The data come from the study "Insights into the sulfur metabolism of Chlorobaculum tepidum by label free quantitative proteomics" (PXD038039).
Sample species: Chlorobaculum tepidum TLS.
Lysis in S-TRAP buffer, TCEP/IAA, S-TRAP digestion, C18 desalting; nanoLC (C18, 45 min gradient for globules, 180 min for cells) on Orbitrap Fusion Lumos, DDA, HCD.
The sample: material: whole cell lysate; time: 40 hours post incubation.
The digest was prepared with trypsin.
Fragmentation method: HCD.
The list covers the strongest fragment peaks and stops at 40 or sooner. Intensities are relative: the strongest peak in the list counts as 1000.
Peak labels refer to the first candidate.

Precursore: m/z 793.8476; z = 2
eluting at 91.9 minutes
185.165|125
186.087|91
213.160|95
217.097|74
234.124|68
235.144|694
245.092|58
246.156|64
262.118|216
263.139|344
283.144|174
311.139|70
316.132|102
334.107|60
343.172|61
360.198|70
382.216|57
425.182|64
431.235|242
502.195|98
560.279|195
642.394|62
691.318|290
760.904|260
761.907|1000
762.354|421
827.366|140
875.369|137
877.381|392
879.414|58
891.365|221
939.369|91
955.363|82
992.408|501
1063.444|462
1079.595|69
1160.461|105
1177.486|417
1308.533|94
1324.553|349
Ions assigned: 246.156 [y(2)], 360.198 [y(3)], 431.235 [y(4)], 560.279 [y(5)], 691.318 [y(6)], 762.354 [y(7)], 877.381 [y(8)], 992.408 [y(9)], 1063.444 [y(10)], 1177.486 [y(11)], 1324.553 [y(12)], 263.139 [b(2)], 343.172 [y(3)-NH3], 1160.461 [y(11)-NH3], 235.144 [a(2)], 186.087 [int(NA)], 234.124 [int(FN-CO)], 262.118 [int(FN)], 283.144 [int(YF-CO)], 311.139 [int(YF)], 425.182 [int(YFN)]
Likeliest peptide: VYFNADDAMEANAR (0.99)
PTMs: none
Molecular formula: C67H99N19O24S
Cleavages seen: 11 of 13
Protein match: Pyruvate, phosphate dikinase (ppd, Q8KBV0)
Species: Chlorobaculum tepidum
Order not shown by the fragments: V1-Y2, A13-R14